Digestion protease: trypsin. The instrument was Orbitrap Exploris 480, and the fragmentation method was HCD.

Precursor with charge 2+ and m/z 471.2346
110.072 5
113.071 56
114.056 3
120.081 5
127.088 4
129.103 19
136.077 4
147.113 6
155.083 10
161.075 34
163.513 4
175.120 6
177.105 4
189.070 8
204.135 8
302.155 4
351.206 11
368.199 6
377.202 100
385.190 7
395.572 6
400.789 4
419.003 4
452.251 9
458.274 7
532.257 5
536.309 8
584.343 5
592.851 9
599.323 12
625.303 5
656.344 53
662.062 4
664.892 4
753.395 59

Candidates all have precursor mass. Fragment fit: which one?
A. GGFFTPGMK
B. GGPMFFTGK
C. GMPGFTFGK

Candidate C, GMPGFTFGK. Matched b and y ions by option: 1 for A, 4 for B and 9 for C.

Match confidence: confident, 99%
Fragment assignments:
147.113 y1
204.135 y2
351.206 y3
452.251 y4
599.323 y5
656.344 y6
753.395 y7
377.202 y7^2
189.070 b2
129.103 y1-H2O
368.199 y7-H2O^2
161.075 a2
127.088 PG-CO internal
155.083 PG internal
120.081 immonium F